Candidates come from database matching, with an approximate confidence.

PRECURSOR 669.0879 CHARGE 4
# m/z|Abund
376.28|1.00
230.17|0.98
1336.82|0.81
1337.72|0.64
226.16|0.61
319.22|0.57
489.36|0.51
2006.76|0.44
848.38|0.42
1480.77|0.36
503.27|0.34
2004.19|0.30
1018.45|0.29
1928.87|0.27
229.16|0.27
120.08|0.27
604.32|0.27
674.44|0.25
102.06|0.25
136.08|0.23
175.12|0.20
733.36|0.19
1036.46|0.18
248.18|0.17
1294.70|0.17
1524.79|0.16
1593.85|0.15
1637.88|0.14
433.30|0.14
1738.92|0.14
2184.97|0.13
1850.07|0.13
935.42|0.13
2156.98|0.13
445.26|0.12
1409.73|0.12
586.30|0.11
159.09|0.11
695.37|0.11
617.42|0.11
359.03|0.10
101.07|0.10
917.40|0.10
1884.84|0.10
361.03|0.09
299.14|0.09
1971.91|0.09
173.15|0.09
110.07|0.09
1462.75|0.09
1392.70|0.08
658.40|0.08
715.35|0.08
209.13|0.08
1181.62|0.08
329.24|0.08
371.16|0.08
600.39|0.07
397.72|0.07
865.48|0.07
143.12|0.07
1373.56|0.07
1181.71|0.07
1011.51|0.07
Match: [+229.1629]-SGETEDSTIADIAVGTNAGQIK[+229.1629] plus a calcium ion in place of two protons (+37.947 Da), site not determined
Confidence: fairly confident
Other contenders: none in contention
Source protein: Enolase (eno, Q0KCE2)
Marked peaks: y1 +K[+229.1629] 376.28 | y2 +I 489.36 | y3 +Q 617.42 | y4 +G 674.44 | y13 1524.79 | y14 +I 1637.88 | y15 +T 1738.92 | b3 +[+229.1629]-SGE 503.27 | b4 +T 604.32 | b5 +E 733.36 | b6 +D 848.38 | b7 +S 935.42 | b8 +T 1036.46 | b11 +IAD[+37.9469] 1373.56 | b17 1928.87 | b20 +AGQ 2184.97 | y3-NH3 600.39 | b4-H2O 586.30 | b5-H2O 715.35 | b7-H2O 917.40 | b8-H2O 1018.45 | a20 2156.98 | immonium Q 101.07 | immonium E 102.06 | tag ion 230.17

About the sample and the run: The sample was taken from Cupriavidus necator H16. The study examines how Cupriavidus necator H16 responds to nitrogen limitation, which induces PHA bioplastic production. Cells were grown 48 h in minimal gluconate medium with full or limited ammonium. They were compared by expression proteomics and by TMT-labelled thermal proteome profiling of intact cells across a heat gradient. The peptides come from proteins digested with trypsin. Instrument used: Q Exactive. Where isotope peaks gave a fragment's charge, it was converted to its singly charged m/z.